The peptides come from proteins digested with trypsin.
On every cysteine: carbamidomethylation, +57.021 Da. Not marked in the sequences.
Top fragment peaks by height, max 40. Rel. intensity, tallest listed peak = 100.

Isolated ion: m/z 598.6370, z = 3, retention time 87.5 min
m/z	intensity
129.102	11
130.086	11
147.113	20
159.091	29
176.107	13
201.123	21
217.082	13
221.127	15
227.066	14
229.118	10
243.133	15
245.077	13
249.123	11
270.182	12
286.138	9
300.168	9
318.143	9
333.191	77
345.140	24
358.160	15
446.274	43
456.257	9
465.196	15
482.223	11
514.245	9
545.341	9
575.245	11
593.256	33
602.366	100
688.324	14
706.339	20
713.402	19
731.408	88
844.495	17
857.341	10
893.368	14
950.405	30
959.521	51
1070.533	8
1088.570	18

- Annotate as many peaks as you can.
  129.10: y1-H2O
130.09: y1-NH3
147.11: y1
159.09: imm(W)
201.12: int(DL-CO)
217.08: int(SE)
221.13: a2
227.07: int(ED-H2O)
229.12: int(DL)
243.13: int(LE)
245.08: int(ED)
249.12: b2
270.18: int(GVL)
286.14: int(EGV)
300.17: int(LW)
318.14: b3-H2O
333.19: y2
345.14: int(SEQ)
358.16: int(LED)
446.27: y3
456.26: int(GVLW)
465.20: b4
545.34: y4
575.25: b5-H2O
593.26: b5
602.37: y5
688.32: b6-H2O
706.34: b6
713.40: y6-H2O
731.41: y6
844.50: y7
950.41: b8
959.52: y8
1088.57: y9

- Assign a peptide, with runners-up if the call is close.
  FTSEQLEDLEGVLWK (prob. 99%)

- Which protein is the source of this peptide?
  Uncharacterized protein (SMACR_03336, A0A8S8ZG01), residues 1936 to 1950.

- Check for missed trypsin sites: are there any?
  Zero.

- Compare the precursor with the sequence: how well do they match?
  Compared with the calculated m/z (598.6367), the error amounts to +0.5 ppm.